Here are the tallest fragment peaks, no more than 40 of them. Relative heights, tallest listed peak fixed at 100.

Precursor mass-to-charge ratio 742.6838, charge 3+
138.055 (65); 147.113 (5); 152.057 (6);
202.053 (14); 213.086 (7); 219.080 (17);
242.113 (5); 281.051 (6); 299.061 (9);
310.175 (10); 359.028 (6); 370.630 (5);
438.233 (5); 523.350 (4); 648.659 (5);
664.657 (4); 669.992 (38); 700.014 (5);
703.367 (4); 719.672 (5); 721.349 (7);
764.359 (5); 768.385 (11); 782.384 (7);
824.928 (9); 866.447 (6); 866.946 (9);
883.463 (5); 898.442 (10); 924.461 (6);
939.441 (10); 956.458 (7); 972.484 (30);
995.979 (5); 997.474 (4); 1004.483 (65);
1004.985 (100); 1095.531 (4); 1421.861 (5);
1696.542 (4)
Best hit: AM[+15.9949]PDM[+15.9949]LMIRPAGGNETAGAYK
How sure: 0.90
Modifications: oxidation on M2 and oxidation on M5 | Molecular formula: C93H152N26O31S3 | Share of listed intensity explained: 61% | Source protein: transketolase (CHLRE_02g080200v5, A8IAN1) | Protein's organism: Chlamydomonas reinhardtii | Order not shown by the fragments: A1-M2, P3-D4, M7-A17, G18-A19
Fragment annotation:
y1 147.113
b2 219.080
y2 310.175
y4 438.233
y19+++ 669.992
y7-H2O 721.349
y15++ 768.385
y16++ 824.928
y17-CH4SO++ 866.447
y17-CH4SO++ 13C 866.946
y17++ 898.442
y19-CH4SO++ 972.484
y19-NH3++ 995.979
y19++ 1004.483
y19++ 13C 1004.985

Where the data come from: Species of origin: Chlamydomonas reinhardtii. Sample conditions: material: soluble secretome of mating gametes; extract: SDS-PAGE gel slice, tryptic digest. Digestion was done with trypsin. The instrument used was Orbitrap Fusion.